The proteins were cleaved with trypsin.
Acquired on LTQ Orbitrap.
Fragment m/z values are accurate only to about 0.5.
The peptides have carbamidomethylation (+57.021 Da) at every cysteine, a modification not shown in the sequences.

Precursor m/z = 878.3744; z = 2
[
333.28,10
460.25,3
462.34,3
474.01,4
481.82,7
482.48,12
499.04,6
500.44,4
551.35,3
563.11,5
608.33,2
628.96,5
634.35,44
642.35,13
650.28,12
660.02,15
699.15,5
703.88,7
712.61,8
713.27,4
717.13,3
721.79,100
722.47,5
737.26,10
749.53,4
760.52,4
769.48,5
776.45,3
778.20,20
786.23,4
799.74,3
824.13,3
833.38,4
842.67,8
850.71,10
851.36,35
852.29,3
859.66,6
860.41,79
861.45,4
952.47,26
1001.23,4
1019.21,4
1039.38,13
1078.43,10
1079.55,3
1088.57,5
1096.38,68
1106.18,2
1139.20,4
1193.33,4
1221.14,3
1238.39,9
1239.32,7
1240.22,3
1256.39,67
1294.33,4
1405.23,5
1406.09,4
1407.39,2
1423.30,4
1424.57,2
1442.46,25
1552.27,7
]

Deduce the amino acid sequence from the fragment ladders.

Precursor m/z 878.3744, charge 2+, neutral mass 1754.734 Da.

y-ion ladder, read starting at the C-terminus, from H2O plus a proton (19.018):
y(n) 333.28: +314.26 = a gap that could be K/Q + W
y(n) 462.34: +129.06 = E
y(n) 563.11: +100.77 = T
y(n) 650.28: +87.17 = S
y(n) 737.26: +86.98 = S
y(n) 851.36: +114.10 = N
y(n) 952.47: +101.11 = T
y(n) 1039.38: +86.91 = S
y(n) 1096.38: +57.00 = G
y(n) 1256.39: +160.01 = C(+57.02)
y(n) 1442.46: +186.07 = W
The gap from the last y ion to the whole peptide (MH+) is 313.28, which corresponds to an open gap

b fragments, read from the N-terminus, starting with one proton (1.007):
b(n) 660.02: +659.01 = an open gap
b(n) 717.13: +57.11 = G
b(n) 1019.21: +302.08 = an open gap
b(n) 1193.33: +174.12 = tentatively S + S
b(n) 1294.33: +101.00 = T

Putting the steps together: [313.28 Da]WCGSTNSSTE[314.26 Da]. This is not a full sequence.

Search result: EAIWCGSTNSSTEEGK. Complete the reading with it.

313.28: EAI, 313.164 by calculation
314.26: EGK, 314.159 by calculation
Peptide mass: 1754.742 Da (calculated).

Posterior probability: 0.99
Peaks accounted for:
- y13++, 721.79
- y11, 1096.38
- y12, 1256.39
- y8, 851.36
- y9, 952.47
- y13, 1442.46
- y14++, 778.20
- b5, 660.02
- b5-H2O, 642.35
- y10, 1039.38
- y6, 650.28
- y11-H2O or a10, 1078.43
- y3, 333.28
- y7, 737.26
- y12-H2O, 1238.39
- y5, 563.11
- b6-H2O, 699.15
- b11, 1193.33
- b7-H2O, 786.23
- b9-H2O, 1001.23
- b9, 1019.21
- b12, 1294.33
- y8-H2O, 833.38
- y4, 462.34
- y8 13C, 852.29
- b6, 717.13
- y13-H2O, 1424.57